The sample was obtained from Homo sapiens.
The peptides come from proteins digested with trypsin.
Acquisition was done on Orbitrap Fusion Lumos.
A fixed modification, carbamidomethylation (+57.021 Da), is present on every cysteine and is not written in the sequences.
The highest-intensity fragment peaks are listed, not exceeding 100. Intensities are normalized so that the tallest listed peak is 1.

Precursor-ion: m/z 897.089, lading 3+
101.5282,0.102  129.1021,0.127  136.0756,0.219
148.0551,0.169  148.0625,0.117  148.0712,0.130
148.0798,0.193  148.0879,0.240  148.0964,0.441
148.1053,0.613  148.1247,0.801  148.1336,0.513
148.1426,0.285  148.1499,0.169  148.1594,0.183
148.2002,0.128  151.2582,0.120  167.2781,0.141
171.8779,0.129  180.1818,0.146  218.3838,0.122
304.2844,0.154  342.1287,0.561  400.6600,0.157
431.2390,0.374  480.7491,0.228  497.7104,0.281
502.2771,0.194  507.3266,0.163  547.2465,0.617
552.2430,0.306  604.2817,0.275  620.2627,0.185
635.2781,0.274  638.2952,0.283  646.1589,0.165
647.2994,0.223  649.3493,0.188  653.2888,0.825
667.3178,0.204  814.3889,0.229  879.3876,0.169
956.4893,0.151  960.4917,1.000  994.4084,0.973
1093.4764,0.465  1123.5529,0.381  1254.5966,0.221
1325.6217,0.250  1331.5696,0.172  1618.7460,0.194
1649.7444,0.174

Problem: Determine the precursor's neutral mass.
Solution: From (m/z − 1.00728) × 3 we get 2688.245 Da.

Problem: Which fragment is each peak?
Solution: 129.1021: y1-H2O, 136.0756: imm. Y, 342.1287: PED internal, 431.2390: y3, 480.7491: y8++, 497.7104: b9++, 502.2771: y4, 547.2465: b10++, 552.2430: b5, 635.2781: b6-H2O, 638.2952: b12-H2O++, 647.2994: b12++, 649.3493: y5, 653.2888: b6, 667.3178: PDVFAH internal, 879.3876: b8, 960.4917: y8, 994.4084: b9, 1093.4764: b10, 1123.5529: y9, 1254.5966: y10, 1325.6217: y11

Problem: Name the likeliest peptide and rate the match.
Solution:
1. HGEEVTPEDVLSAAMYPDVFAHFK - 99%